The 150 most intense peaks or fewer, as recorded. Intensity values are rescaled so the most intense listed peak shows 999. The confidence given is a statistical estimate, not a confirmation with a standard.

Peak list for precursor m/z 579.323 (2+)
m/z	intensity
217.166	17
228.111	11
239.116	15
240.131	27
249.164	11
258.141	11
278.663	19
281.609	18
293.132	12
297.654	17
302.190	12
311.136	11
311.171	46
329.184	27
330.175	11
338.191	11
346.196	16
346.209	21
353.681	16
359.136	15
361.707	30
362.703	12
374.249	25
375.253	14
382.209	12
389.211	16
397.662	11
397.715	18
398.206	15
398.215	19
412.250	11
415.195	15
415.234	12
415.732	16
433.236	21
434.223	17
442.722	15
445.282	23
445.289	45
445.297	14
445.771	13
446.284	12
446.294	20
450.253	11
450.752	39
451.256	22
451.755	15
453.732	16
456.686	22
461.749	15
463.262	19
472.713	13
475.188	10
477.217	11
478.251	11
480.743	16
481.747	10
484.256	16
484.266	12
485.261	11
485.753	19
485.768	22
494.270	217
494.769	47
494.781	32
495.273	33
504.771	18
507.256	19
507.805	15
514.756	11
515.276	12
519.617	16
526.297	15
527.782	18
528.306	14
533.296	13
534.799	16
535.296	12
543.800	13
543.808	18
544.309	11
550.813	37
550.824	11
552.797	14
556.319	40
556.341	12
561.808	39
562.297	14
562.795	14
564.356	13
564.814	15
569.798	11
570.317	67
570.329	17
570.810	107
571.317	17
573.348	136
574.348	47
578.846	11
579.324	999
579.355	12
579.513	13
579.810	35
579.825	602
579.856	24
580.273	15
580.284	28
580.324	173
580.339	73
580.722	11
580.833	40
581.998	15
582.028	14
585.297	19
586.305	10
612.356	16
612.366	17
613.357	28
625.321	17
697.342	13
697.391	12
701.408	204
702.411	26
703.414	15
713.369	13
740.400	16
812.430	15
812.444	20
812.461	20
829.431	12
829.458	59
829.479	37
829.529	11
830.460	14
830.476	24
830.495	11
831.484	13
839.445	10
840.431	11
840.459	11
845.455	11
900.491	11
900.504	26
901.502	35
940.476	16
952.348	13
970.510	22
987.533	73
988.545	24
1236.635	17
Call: GLSAQQQARKA, 0.99
Chemical formula: C47H84N18O16 | Calculated mass: 1156.6313 Da | Cleavages seen: 9 of 10 | Protein: Chromogranin-A (Chga, P26339) | Taxon: Mus musculus | Stretches of unproven order: R9-K10
Peak assignments: 240.131 is b_3-H2O, 258.141 is b_3, 278.663 is y_5-NH3^2+, 311.171 is b_4-H2O, 329.184 is b_4, 374.249 is y_3, 375.253 is y_3 13C, 415.195 is internal SAQQ, 415.234 is y_7^2+, 445.289 is y_4, 450.752 is y_8^2+, 451.256 is y_8^2+ 13C, 451.755 is y_8^2+ 13C2, 461.749 is b_9-H2O^2+, 484.266 is internal QQAR, 485.753 is y_9-NH3^2+, 494.270 is y_9^2+, 494.769 is y_9^2+ 13C, 495.273 is y_9^2+ 13C2, 534.799 is b_10^2+, 535.296 is b_10^2+ 13C, 550.813 is y_10^2+, 556.319 is y_5-NH3, 570.317 is prec-H2O^2+, 570.810 is prec-NH3^2+, 571.317 is prec-NH3^2+ 13C, 573.348 is y_5, 574.348 is y_5 13C, 579.324 is prec^2+, 585.297 is b_6, 586.305 is b_6 13C, 701.408 is y_6, 702.411 is y_6 13C, 703.414 is y_6 13C2, 713.369 is b_7, 812.444 is y_7-NH3, 829.458 is y_7, 830.460 is y_7 13C, 900.504 is y_8, 970.510 is y_9-NH3, 987.533 is y_9, 988.545 is y_9 13C

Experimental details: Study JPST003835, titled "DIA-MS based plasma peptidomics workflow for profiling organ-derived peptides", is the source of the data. organism=Mus musculus. Conditions of this sample: material: pancreas; extract: endogenous peptide extract. The analysis was done without digesting the sample with a protease. The data come from timsTOF HT.